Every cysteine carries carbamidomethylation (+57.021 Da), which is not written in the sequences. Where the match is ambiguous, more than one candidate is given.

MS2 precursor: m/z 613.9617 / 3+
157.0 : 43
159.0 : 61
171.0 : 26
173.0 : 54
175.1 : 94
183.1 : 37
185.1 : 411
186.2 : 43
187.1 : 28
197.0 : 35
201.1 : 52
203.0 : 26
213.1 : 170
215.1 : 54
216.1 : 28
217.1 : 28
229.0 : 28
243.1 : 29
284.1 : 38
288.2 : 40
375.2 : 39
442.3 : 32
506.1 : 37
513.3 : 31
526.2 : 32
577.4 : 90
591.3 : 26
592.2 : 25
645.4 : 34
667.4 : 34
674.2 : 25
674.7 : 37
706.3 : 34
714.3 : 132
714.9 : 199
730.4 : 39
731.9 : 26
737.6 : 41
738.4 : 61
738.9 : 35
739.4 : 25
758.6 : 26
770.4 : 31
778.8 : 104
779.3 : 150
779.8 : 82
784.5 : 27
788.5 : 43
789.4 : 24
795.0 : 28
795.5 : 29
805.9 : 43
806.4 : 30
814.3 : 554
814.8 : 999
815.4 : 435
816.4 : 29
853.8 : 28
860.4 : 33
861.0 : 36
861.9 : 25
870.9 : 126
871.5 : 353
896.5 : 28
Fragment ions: 175.1 -> y1, 185.1 -> a2, 213.1 -> b2, 284.1 -> b3, 375.2 -> y3, 506.1 -> y4, 577.4 -> y5, 706.3 -> y6, 714.3 -> y11^2+, 779.3 -> y12^2+, 814.8 -> y13^2+, 870.9 -> y14^2+
Call: VLAEMRE(me)QYEAMAER
Confidence in the match: 0.60
Close rivals: VLAEMREQYE(me)AMAER, 0.15
The doubt is over which residue is modified.

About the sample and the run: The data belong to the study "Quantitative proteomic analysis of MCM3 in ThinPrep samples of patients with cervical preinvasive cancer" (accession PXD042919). The biological source of the sample is Homo sapiens. Experimental condition: material: cervical cytology cells (ThinPrep liquid-based sample); method: Orbitrap Fusion, DDA. Digestion enzyme: trypsin. Expect fragment mass errors of up to 0.5 m/z.